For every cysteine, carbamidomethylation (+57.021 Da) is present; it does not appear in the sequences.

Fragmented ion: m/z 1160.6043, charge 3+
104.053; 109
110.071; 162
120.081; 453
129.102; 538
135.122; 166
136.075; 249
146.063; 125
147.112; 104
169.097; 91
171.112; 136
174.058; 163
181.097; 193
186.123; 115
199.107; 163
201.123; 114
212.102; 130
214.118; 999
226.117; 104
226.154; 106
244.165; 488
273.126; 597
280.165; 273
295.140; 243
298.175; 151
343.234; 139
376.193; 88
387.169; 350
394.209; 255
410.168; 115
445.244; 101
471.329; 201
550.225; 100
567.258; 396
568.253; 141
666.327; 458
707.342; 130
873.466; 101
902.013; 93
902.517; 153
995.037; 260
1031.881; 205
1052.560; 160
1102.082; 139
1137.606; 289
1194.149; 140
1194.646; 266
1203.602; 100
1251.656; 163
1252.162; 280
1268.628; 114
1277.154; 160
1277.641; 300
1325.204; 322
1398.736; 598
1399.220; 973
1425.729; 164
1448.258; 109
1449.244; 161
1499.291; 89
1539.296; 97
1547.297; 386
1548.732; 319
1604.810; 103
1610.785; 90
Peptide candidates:
1. [Acetyl]-MVNPTVFFDIAVDGEPLGRVSFELFADKVPK: 0.99
Molecular formula: C162H247N37O46S | Theoretical neutral mass: 3478.7847 Da | Explained intensity: 77% | Backbone bonds with an ion: 18 of 30 | Protein: Peptidyl-prolyl cis-trans isomerase A (PPIA, P62937) | Taxon: Homo sapiens | Observed mass: 3478.791 Da
What each peak is:
104.05: imm M
120.08: imm F
129.10: y1-H2O
146.06: a1
147.11: y1
171.11: int AV
174.06: b1
181.10: int PT-H2O
186.12: int VN-CO
199.11: int PT
201.12: int TV
212.10: int NP
214.12: int VN
226.15: y2-H2O
244.17: y2
273.13: b2
280.17: int PTV-H2O
298.18: int PTV
343.23: y3
387.17: b3
394.21: int VFF
410.17: int FFD
445.24: int PTVF
471.33: y4
567.26: b5-H2O
568.25: b5-NH3
666.33: b6-H2O
707.34: int PTVFFD
902.01: y16^2
902.52: y16^2 iso1
995.04: y18^2
1031.88: y28^3
1052.56: y19^2
1102.08: y20^2
1137.61: y21^2
1194.15: y22^2
1194.65: y22^2 iso1
1251.66: y23^2
1252.16: y23^2 iso1
1277.64: b11
1325.20: y24^2
1398.74: y25^2
1448.26: y26^2
1547.30: y28^2
1548.73: b14

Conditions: Origin (species): Homo sapiens. Protein cleavage by trypsin. How were the ions fragmented? By HCD.